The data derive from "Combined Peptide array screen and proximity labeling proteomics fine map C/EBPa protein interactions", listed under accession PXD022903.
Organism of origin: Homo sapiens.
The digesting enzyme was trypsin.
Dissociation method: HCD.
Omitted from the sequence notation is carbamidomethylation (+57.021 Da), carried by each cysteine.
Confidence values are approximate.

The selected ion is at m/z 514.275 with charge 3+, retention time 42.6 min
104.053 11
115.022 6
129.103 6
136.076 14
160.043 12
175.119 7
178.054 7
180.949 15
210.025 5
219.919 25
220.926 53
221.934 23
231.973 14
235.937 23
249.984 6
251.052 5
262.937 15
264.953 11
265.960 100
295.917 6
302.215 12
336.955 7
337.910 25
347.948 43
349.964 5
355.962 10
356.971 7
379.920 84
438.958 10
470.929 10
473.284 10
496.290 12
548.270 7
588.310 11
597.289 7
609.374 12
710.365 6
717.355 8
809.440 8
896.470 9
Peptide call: RPELLTNEDLQGR
Match confidence: very likely, 90%
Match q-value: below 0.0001
Protein match: Protein arginine N-methyltransferase 7 (PRMT7, Q9NVM4)
Protein positions: 458-470
Species: Homo sapiens
Neutral mass: 1539.803 Da
Order not shown by the fragments: R1-L4, T6-N7, L10-G12
Peaks accounted for: 175.119 is y1, 473.284 is y4, 496.290 is b4, 588.310 is y5, 609.374 is b5, 717.355 is y6